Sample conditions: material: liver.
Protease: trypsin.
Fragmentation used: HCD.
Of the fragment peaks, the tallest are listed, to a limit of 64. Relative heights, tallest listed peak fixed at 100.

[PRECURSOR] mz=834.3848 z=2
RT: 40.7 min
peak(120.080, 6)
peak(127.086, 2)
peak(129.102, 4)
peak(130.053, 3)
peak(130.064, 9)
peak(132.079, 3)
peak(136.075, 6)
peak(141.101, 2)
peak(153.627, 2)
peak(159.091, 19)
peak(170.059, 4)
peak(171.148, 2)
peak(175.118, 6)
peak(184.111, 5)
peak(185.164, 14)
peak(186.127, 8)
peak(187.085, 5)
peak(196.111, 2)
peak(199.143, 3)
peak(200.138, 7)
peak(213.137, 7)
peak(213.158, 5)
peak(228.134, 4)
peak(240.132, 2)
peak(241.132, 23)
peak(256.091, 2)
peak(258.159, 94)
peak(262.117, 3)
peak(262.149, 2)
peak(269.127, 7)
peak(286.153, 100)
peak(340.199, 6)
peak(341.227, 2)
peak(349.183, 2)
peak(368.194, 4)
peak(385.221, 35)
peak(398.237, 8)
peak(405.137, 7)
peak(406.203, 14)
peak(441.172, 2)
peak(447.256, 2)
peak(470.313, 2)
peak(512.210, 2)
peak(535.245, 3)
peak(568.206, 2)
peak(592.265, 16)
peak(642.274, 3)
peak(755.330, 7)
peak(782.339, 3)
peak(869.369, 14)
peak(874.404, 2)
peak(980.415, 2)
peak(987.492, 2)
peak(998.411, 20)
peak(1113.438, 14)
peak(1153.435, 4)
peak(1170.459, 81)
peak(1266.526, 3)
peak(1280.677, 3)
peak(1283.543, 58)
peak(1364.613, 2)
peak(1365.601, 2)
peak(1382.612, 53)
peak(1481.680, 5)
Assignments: Y immonium = 136.08; W immonium = 159.09; int VV-CO = 171.15; y1 = 175.12; int VI-CO = 185.16; int VV = 199.14; int VI = 213.16; a2 = 258.16; y2 = 262.15; b2 = 286.15; y3 = 349.18; b3 = 385.22; y4 = 406.20; y5 = 535.25; y6 = 592.27; y12^2 = 642.27; y7 = 755.33; y8 = 869.37; y9 = 998.41; y10 = 1113.44; y11-NH3 = 1153.44; y11 = 1170.46; y12-NH3 = 1266.53; y12 = 1283.54; y13 = 1382.61; y14 = 1481.68
Match: WVVIGDENYGEGSSR
Match confidence: near certain, 99%
Formula: C72H106N20O26
Calculated monoisotopic mass: 1666.7587 Da
Error: -2.2 ppm
Precursor neutral mass: 1666.755 Da
Residues the ladder does not order: none